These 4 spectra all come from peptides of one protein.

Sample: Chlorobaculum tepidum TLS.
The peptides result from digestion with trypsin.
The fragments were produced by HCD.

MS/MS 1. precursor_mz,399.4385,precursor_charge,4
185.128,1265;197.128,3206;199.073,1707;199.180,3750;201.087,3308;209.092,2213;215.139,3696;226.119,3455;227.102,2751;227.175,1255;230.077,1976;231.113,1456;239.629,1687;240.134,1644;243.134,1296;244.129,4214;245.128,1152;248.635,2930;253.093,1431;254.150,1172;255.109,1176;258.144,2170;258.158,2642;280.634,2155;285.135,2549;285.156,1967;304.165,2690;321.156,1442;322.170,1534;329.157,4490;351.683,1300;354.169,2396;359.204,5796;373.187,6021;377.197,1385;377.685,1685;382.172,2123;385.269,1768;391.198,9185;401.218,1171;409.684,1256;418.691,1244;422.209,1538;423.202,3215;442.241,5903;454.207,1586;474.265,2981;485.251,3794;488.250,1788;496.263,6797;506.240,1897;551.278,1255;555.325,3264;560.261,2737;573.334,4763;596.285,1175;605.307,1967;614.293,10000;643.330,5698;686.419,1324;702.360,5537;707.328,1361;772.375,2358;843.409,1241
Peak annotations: y3 +TM[Oxidation]R = 423.202 | y4 +H = 560.261 | y4 2+ = 280.634 | y5 +F = 707.328 | y5 2+ = 354.169 | y6 2+ +E = 418.691 | y7 2+ +A = 454.207 | b2 +DK = 244.129 | b3 +F = 391.198 | b4 +P = 488.250 | y2-CH4SO = 258.158 | y3-CH4SO = 359.204 | y4-CH4SO = 496.263 | y4-CH4SO 2+ = 248.635 | y5-CH4SO = 643.330 | y5-CH4SO 2+ = 322.170 | y6-CH4SO = 772.375 | y6-H2O 2+ = 409.684 | y7-CH4SO = 843.409 | y7-CH4SO 2+ = 422.209 | b2-H2O = 226.119 | b2-NH3 = 227.102 | b3-H2O = 373.187
Call: DKFPEAAEFHTM[Oxidation]R (firm, 99%)

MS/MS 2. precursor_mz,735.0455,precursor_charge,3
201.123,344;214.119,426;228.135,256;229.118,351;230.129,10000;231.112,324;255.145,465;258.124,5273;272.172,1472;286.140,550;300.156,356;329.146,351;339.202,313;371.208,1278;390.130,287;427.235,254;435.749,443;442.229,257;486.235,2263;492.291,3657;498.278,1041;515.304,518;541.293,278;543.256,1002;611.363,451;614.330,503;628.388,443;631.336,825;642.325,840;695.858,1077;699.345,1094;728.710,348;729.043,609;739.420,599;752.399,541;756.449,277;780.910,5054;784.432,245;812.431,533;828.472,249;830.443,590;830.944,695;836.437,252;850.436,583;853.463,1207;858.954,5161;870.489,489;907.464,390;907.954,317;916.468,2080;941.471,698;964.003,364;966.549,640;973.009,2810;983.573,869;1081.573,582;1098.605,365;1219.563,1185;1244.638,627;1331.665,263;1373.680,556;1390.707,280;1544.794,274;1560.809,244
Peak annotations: y2 +PR = 272.172 | y4 +SR = 515.304 | y5 +I = 628.388 | y6 +Q = 756.449 | y7 +N = 870.489 | y7 2+ = 435.749 | y8 +I = 983.573 | y8 2+ = 492.291 | y9 +D = 1098.605 | y10 2+ +Y = 631.336 | y11 +E = 1390.707 | y11 2+ = 695.858 | y12 2+ +I = 752.399 | y13 +G = 1560.809 | y13 2+ = 780.910 | y14 2+ +V = 830.443 | y15 2+ +G = 858.954 | y16 2+ +D = 916.468 | y17 2+ +L = 973.009 | y2-NH3 = 255.145 | y4-NH3 = 498.278 | y5-NH3 = 611.363 | y6-NH3 = 739.420 | y7-NH3 = 853.463 | y7-NH3 2+ = 427.235 | y8-NH3 = 966.549 | y9-NH3 = 1081.573 | y9-NH3 2+ = 541.293 | y10-NH3 = 1244.638 | y11-NH3 = 1373.680 | y15-NH3 2+ = 850.436 | y16-H2O 2+ = 907.464 | y16-NH3 2+ = 907.954 | y17-H2O 2+ = 964.003 | a2 = 231.112 | p-H2O 3+ = 729.043 | internal-IS = 201.123 | internal-GVG = 214.119 | internal-IN = 228.135 | internal-LD = 229.118 | internal-LDG = 286.140 | internal-GIE = 300.156 | internal-DGVG = 329.146 | y14 2+ iso1 = 830.944
Call: [Gln->pyro-Glu]-QFLDGVGIEYDINQISRPR (firm, 99%)

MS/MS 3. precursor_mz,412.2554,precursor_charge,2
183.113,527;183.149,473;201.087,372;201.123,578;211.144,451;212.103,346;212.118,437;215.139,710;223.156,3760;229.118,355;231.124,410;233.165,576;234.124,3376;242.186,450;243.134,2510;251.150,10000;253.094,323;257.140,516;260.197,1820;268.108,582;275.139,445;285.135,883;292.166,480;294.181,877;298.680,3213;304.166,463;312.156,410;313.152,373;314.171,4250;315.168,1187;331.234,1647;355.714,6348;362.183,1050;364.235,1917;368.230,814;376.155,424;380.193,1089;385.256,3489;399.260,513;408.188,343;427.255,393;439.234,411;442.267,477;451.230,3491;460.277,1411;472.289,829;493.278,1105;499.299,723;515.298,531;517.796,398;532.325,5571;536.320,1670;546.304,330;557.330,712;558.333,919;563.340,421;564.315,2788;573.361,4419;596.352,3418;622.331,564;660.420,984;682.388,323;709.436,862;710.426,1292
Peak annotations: y2 +LK = 260.197 | y3 +A = 331.234 | y4 +E = 460.277 | y5 +L = 573.361 | y6 +H = 710.426 | y6 2+ = 355.714 | b2 +LH = 251.150 | b3 +L = 364.235 | b4 +E = 493.278 | b5 +A = 564.315 | y2-H2O = 242.186 | y4-H2O = 442.267 | b5-H2O = 546.304 | a2 = 223.156 | a5 = 536.320 | internal-EA = 201.087 | internal-LE-CO = 215.139 | internal-LE = 243.134 | internal-LEA = 314.171 | internal-HLE-H2O = 362.183 | internal-HLE = 380.193 | internal-LEAL = 427.255 | internal-HLEA = 451.230
Call: LHLEALK (firm, 99%)

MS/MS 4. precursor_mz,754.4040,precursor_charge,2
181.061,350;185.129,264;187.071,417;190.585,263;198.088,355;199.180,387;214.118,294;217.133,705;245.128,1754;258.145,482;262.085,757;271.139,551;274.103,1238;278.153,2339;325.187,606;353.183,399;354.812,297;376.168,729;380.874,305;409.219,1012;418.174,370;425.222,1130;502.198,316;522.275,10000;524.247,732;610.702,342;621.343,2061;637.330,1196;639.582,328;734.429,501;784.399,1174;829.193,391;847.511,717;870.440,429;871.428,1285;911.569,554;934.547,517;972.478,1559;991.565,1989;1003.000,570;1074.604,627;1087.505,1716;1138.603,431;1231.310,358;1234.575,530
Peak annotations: y2 +MK = 278.153 | y3 +F = 425.222 | y4 +P = 522.275 | y5 +V = 621.343 | y6 +I = 734.429 | y7 +L = 847.511 | y8 +S = 934.547 | y9 +G = 991.565 | y10 +M[Oxidation] = 1138.603 | y10-CH4SO = 1074.604 | b4-NH3 = 353.183 | b9-NH3 = 870.440 | internal-VN = 214.118 | internal-PF-CO = 217.133 | internal-PF = 245.128 | internal-GSL = 258.145 | internal-NM[Oxidation] = 262.085 | internal-GVN = 271.139 | internal-PFM = 376.168 | internal-GVNM[Oxidation] = 418.174
Call: VGVNM[Oxidation]GSLIVPFMK (firm, 99%)
Probably mixed in: SGEFDTSFLDSFR/2 at m/z 754.34, with b3 = 274.103 | y3 = 409.219 | y4 = 524.247 | y5 = 637.330 | y6 = 784.399 | y7 = 871.428 | y8 = 972.478 | y9 = 1087.505 | y10 = 1234.575

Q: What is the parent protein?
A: Sulfite reductase, dissimilatory-type, alpha subunit (dsrA-1, Q8K5E9).

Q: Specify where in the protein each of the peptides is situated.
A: DKFPEAAEFHTMR (100-112), LHLEALK (203-209), VGVNMGSLIVPFMK (334-347), QFLDGVGIEYDINQISRPR (389-407).

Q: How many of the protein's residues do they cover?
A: The sequence coverage is 53 of 416 residues, equal to 13%.